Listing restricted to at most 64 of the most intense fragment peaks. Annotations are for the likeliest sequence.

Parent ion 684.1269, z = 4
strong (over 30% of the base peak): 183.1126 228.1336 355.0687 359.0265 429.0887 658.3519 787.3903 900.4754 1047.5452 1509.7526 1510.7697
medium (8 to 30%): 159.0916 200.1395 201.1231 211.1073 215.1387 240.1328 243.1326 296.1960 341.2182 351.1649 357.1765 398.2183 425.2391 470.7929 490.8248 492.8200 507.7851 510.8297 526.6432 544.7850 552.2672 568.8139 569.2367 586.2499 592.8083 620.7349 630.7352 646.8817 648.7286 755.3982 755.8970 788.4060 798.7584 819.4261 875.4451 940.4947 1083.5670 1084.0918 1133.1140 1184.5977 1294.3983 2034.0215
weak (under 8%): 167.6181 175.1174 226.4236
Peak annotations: 175.1174 [y1] | 183.1126 [internal VT-18] | 200.1395 [a2] | 201.1231 [internal VT] | 211.1073 [b2-17] | 215.1387 [internal LE-28] | 228.1336 [b2] | 243.1326 [internal LE] | 341.2182 [b3] | 357.1765 [internal NLE] | 398.2183 [internal IHF] | 592.8083 [y10(2+)] | 658.3519 [y6] | 755.3982 [y13(2+)] | 755.8970 [y13(2+)+i] | 787.3903 [y7] | 819.4261 [y14(2+)] | 875.4451 [y15-17(2+)] | 900.4754 [y8] | 940.4947 [y16(2+)] | 1047.5452 [y9] | 1184.5977 [y10] | 1509.7526 [y13]
Candidate: LNLEVTALIEKPDIHFLEPLESGR
Assignment confidence: probable
Alternatives: none found
Modifications: none
Theoretical neutral mass: 2732.4749 Da
Bonds covered: 11 of 23
Neutral mass: 2732.478 Da
Residues whose order the peaks leave open: L1-N2, E4-L8, I9-E10, P12-I14, P19-G23

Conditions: The sample material stems from Homo sapiens. Experimental condition: material: monocyte culture supernatant (secretome); method: SDS-PAGE in-gel digest, nanoLC-MS/MS Q Exactive HCD, label-free. The sample was digested using trypsin. Ions fragmented via HCD.